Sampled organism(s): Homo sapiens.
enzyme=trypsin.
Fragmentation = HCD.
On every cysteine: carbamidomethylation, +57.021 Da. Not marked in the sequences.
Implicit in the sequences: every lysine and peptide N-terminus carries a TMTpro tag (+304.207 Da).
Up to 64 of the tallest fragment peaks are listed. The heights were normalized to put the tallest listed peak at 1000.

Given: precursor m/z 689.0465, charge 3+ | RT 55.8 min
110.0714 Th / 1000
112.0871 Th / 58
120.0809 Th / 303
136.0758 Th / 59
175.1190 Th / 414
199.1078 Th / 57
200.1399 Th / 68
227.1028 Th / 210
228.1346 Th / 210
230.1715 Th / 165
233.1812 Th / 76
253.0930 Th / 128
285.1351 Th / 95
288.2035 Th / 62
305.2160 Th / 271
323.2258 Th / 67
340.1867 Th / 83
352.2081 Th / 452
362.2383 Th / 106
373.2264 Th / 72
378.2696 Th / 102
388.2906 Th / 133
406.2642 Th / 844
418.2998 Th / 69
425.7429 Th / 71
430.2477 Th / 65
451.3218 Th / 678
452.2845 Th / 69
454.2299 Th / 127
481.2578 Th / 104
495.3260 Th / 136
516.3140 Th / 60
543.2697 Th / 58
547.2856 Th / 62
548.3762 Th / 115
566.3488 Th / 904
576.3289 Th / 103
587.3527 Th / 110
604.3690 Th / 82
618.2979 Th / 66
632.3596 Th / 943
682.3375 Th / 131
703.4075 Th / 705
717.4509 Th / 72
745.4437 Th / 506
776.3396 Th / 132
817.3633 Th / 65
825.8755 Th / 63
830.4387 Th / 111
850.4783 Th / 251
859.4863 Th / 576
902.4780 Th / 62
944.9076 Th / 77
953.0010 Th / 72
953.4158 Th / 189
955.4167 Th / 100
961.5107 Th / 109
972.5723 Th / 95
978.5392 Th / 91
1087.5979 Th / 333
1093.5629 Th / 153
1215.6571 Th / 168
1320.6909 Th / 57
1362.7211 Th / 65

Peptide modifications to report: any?
None.

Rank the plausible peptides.
1. TPELNLDQFHDK | 0.99

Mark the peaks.
y1 at 451.3218; y2 at 566.3488; y3 at 703.4075; y3^2 at 352.2081; y4 at 850.4783; y4^2 at 425.7429; y5 at 978.5392; y6 at 1093.5629; y6^2 at 547.2856; y8 at 1320.6909; y11^2 at 830.4387; b1 at 406.2642; b3 at 632.3596; b4 at 745.4437; b5 at 859.4863; b6 at 972.5723; b7 at 1087.5979; b8 at 1215.6571; b9 at 1362.7211; y5-NH3 at 961.5107; y5-NH3^2 at 481.2578; a1 at 378.2696; a3 at 604.3690; a4 at 717.4509; int. PE-CO at 199.1078; int. LN-CO at 200.1399; int. PE at 227.1028; int. LN at 228.1346; int. HD at 253.0930; int. FH at 285.1351; int. PEL at 340.1867; int. PELN at 454.2299; imm H at 110.0714; imm F at 120.0809; intact tag at 305.2160